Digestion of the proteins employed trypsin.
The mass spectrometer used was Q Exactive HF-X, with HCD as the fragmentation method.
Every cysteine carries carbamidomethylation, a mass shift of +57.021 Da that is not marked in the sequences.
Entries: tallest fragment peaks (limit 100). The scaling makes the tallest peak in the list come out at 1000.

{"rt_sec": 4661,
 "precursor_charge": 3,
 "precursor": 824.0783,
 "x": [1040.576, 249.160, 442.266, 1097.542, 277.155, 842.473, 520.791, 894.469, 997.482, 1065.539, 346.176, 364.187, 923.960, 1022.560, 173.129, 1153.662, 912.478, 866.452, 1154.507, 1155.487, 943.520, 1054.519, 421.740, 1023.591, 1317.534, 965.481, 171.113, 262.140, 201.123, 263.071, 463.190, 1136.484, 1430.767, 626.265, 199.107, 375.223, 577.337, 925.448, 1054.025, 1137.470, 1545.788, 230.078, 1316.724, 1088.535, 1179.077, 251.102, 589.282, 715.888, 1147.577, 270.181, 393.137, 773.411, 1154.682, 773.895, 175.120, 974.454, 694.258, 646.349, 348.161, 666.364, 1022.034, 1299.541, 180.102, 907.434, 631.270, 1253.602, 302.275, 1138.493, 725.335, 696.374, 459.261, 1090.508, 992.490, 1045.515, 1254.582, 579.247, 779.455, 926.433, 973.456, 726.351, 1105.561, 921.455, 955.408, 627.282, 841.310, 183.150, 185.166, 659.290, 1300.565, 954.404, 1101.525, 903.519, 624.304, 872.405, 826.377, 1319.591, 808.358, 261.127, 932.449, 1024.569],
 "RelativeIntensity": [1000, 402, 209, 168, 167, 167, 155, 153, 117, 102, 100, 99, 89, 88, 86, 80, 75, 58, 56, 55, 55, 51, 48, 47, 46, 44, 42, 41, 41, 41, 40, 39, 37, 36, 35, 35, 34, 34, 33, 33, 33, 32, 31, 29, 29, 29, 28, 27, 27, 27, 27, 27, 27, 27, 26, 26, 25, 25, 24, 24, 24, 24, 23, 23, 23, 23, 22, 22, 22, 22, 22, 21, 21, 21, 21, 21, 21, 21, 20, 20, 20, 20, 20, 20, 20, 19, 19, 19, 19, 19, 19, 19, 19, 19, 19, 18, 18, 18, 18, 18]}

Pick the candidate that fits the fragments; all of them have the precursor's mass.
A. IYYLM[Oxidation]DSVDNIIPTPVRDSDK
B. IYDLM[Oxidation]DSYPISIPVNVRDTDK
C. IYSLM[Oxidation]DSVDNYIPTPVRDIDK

The peptide is IYSLM[Oxidation]DSVDNYIPTPVRDIDK (C). Ion matches (b and y): 4 for A, 5 for B and 26 for C.

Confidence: 99%
Fragment matches:
| m/z | ion |
|---|---|
| 171.11 | int. PT-CO |
| 173.13 | int. SL-CO |
| 199.11 | int. PT |
| 201.12 | int. SL |
| 230.08 | int. DN |
| 249.16 | a2 |
| 251.10 | int. YS |
| 261.13 | int. LM[Oxidation] |
| 262.14 | y2 |
| 263.07 | int. M[Oxidation]D |
| 277.16 | b2 |
| 346.18 | b3-H2O |
| 348.16 | int. SLM[Oxidation] |
| 364.19 | b3 |
| 375.22 | y3 |
| 421.74 | y7++ |
| 459.26 | b4-H2O |
| 463.19 | int. SLM[Oxidation]D |
| 520.79 | y9++ |
| 577.34 | y10++ |
| 624.30 | b5 |
| 646.35 | y5 |
| 696.37 | int. PVRDID |
| 715.89 | y12++ |
| 773.41 | y13++ |
| 808.36 | b7-H2O |
| 826.38 | b7 |
| 842.47 | y7 |
| 866.45 | y15++ |
| 907.43 | b8-H2O |
| 923.96 | y16++ |
| 943.52 | y8 |
| 965.48 | y17-CH4SO++ |
| 997.48 | y17++ |
| 1022.56 | y9-H2O |
| 1040.58 | y9 |
| 1045.52 | y18-NH3++ |
| 1054.03 | y18++ |
| 1054.52 | y18++ M+1 |
| 1065.54 | y19-CH4SO++ |
| 1088.54 | y19-H2O++ |
| 1090.51 | b10-CH4SO |
| 1097.54 | y19++ |
| 1136.48 | b10-H2O |
| 1137.47 | b10-NH3 |
| 1153.66 | y10 |
| 1154.51 | b10 |
| 1179.08 | y20++ |
| 1316.72 | y11 |
| 1430.77 | y12 |
| 1545.79 | y13 |